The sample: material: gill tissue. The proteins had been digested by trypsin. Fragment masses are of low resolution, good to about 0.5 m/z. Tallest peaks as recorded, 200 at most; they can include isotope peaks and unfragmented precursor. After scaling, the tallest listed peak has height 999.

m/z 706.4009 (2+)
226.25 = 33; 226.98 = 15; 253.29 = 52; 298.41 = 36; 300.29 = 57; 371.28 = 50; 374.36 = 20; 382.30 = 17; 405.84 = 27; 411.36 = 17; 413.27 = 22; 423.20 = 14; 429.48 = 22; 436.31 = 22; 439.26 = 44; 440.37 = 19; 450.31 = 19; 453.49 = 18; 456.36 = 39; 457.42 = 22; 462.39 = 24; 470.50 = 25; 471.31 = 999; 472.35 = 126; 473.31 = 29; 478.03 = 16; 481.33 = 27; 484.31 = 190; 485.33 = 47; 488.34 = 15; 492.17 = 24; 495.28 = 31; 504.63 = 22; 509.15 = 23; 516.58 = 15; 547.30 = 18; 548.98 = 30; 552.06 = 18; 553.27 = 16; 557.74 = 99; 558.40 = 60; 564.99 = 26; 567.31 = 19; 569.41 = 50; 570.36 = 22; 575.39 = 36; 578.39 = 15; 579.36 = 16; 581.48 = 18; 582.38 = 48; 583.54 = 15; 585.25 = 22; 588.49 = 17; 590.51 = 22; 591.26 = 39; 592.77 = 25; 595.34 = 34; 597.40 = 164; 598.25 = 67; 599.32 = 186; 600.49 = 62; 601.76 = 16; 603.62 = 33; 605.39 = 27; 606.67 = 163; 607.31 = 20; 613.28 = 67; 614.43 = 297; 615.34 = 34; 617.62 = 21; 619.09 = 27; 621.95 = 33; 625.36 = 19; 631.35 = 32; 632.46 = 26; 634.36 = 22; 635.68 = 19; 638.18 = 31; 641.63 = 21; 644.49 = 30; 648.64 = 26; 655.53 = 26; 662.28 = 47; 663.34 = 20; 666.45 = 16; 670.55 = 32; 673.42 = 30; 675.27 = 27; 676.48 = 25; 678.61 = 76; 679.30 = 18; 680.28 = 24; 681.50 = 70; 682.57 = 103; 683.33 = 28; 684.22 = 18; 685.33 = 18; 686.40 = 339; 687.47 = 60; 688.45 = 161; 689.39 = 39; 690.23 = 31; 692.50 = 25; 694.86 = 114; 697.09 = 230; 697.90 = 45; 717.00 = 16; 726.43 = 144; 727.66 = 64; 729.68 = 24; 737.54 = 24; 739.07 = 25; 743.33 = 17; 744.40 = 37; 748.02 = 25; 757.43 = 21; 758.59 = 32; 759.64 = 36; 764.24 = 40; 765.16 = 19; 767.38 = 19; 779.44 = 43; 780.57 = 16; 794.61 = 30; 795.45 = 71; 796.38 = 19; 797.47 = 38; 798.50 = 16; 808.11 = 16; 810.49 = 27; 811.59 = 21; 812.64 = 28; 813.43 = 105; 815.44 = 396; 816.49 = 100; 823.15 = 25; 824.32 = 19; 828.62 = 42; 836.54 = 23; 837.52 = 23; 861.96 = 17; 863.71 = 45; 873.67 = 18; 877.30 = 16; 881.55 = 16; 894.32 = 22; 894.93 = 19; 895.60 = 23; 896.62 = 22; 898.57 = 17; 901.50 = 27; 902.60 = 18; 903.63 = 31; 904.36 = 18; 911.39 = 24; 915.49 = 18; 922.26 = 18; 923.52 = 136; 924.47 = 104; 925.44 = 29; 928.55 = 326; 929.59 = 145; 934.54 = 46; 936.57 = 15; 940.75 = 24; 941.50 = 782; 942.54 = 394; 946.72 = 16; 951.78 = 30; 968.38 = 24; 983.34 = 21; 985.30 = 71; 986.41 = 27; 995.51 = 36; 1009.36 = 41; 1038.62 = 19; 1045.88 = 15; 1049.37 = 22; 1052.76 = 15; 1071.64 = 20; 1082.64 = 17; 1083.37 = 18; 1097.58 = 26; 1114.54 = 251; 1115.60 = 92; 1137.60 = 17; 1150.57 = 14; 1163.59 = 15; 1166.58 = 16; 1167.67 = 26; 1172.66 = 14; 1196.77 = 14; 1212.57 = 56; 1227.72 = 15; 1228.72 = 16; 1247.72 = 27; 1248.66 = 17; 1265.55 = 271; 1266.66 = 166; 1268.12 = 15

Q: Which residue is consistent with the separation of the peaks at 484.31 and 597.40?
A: They sit 113.09 apart, and that matches leucine or isoleucine (L/I) (residue mass 113.08).

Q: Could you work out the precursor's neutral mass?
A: Multiplying (m/z − 1.00728) by 2 gives a neutral mass of 1410.787 Da.

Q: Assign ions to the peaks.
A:
471.31	y4+
599.32	y5+
686.40	y6+
815.44	y7+
928.55	y8+
1114.54	y9+
557.74	y9++
614.43	y10++
484.31	b4+
597.40	b5+
726.43	b6+
813.43	b7+
941.50	b8+
582.38	y5-NH3+
797.47	y7-H2O+
1097.58	y9-NH3+
795.45	b7-H2O+
923.52	b8-H2O+
1247.72	b11-H2O+
569.41	a5+
472.35	y4+ iso1
485.33	b4+ iso1
583.54	y5-NH3+ iso1
598.25	b5+ iso1
600.49	y5+ iso1
687.47	y6+ iso1
796.38	b7-H2O+ iso1
798.50	y7-H2O+ iso1
816.49	y7+ iso1
929.59	y8+ iso1
942.54	b8+ iso1
1115.60	y9+ iso1

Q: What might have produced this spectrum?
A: IAIWLESQPQVK
ID confidence: secure

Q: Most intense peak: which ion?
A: The identity of the m/z 471.31 peak is y4+: the last 4 residues (PQVK), charge 1+.

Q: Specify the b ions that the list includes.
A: b4, b5, b6, b7 and b8.

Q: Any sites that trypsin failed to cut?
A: None.